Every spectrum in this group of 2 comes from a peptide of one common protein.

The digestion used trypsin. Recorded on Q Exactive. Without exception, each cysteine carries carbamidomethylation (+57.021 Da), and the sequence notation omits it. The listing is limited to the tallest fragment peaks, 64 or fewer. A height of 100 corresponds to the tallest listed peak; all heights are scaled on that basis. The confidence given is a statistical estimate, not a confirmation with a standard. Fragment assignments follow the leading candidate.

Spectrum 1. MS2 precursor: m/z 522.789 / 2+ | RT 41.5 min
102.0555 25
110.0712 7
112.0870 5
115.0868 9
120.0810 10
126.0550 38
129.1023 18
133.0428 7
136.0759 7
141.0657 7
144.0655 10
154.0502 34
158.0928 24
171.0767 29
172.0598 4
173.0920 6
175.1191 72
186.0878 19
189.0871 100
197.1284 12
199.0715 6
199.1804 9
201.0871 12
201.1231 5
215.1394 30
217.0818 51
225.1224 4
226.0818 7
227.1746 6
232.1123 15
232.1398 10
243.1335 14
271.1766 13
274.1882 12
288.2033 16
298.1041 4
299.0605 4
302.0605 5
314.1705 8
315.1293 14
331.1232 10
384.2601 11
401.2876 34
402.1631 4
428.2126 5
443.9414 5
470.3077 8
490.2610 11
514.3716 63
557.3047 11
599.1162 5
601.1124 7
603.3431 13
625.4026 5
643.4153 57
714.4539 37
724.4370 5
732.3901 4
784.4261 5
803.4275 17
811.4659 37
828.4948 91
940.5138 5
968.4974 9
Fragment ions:
- 189.0871: a2
- 828.4948: y7
- 175.1191: y1
- 514.3716: y4
- 643.4153: y5
- 217.0818: b2
- 714.4539: y6
- 811.4659: y7-NH3
- 401.2876: y3
- 215.1394: EI-CO internal
- 102.0555: immonium E
- 158.0928: y1-NH3
- 186.0878: NA internal
- 288.2033: y2
- 315.1293: ENA internal
- 243.1335: EI internal
- 271.1766: y2-NH3
- 201.0871: AE internal
- 384.2601: y3-NH3
- 331.1232: b3
- 199.1804: IL-CO internal
- 314.1705: AEI internal
- 227.1746: IL internal
- 199.0715: b2-H2O
- 173.0920: AE-CO internal
- 112.0870: immonium R-NH3
- 625.4026: y5-H2O
- 940.5138: y8-NH3
- 428.2126: NAEI internal
- 402.1631: b4
- 225.1224: EI-H2O internal
Assignment: SENAEILLR
Confidence: 99%

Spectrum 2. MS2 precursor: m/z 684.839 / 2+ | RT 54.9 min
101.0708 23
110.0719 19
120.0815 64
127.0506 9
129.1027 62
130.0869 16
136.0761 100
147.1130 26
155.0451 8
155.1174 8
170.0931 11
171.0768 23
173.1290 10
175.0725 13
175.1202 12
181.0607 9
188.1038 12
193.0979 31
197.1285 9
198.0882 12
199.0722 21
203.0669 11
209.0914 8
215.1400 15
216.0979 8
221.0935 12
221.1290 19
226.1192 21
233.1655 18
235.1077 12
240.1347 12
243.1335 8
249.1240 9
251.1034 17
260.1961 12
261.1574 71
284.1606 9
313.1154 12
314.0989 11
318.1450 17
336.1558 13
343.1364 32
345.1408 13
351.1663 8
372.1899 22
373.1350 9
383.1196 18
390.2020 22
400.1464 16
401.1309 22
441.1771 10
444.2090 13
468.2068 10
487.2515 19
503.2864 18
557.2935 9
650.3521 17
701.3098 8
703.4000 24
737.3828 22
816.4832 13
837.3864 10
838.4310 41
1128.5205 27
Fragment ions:
- 261.1574: y2
- 120.0815: immonium F
- 129.1027: y1-H2O
- 838.4310: y7
- 147.1130: y1
- 101.0708: a1
- 390.2020: y3
- 372.1899: y3-H2O
- 401.1309: b4-NH3
- 737.3828: y6
- 199.0722: b2-NH3
- 503.2864: y4
- 650.3521: y5
- 318.1450: TSF-H2O internal
- 130.0869: y1-NH3
- 400.1464: b4-H2O
- 336.1558: TSF internal
- 188.1038: a2
- 313.1154: b3-H2O
- 198.0882: b2-H2O
- 314.0989: b3-NH3
- 701.3098: b7-H2O
- 216.0979: b2
Assignment: QSDSITSFLENK
Confidence: 99%

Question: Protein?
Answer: Tetratricopeptide repeat protein (FUT82_12925, A0A0B7GWV2, Treponema phagedenis).

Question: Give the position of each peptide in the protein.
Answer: QSDSITSFLENK (325-336), SENAEILLR (450-458).

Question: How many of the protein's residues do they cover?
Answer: 21 of 555 residues covered (4%).